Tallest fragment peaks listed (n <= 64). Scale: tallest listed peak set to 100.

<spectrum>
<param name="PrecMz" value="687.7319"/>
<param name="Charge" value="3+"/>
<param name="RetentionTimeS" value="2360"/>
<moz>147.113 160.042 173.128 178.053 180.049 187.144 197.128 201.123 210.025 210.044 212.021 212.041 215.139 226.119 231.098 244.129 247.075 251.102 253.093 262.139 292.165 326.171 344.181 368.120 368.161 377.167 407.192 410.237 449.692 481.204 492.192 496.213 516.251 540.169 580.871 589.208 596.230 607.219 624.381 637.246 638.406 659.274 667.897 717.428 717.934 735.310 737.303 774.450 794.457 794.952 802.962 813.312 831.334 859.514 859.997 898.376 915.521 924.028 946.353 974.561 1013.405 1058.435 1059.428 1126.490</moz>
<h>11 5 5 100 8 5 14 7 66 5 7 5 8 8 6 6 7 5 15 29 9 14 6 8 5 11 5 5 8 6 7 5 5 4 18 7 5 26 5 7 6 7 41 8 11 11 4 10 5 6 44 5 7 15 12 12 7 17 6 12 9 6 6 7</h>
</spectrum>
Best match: ITELGNVSSPPSKIPLRPR
P(correct): 99%
Alternatives: none in contention
Formula: C91H157N27O27 | Backbone bonds with an ion: 10 of 18
Peak labels: 638.406 -> y5, 580.871 -> y10 2+, 624.381 -> y11 2+, 667.897 -> y12 2+, 717.428 -> y13 2+, 774.450 -> y14 2+, 802.962 -> y15 2+, 859.514 -> y16 2+, 924.028 -> y17 2+, 974.561 -> y18 2+, 215.139 -> b2, 344.181 -> b3, 794.457 -> y15-NH3 2+, 915.521 -> y17-NH3 2+, 197.128 -> b2-H2O, 326.171 -> b3-H2O, 187.144 -> a2, 410.237 -> internal PPSK, 717.934 -> y13 2+ iso1, 794.952 -> y15-NH3 2+ iso1

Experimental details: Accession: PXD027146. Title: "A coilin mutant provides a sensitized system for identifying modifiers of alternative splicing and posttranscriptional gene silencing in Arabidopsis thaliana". The sample material stems from Arabidopsis thaliana. Sample details: strain: Col-0; material: seedlings; time: 2 weeks old. Proteins were cut into peptides with trypsin. Tandem mass spectra were obtained on Q Exactive by means of HCD fragmentation.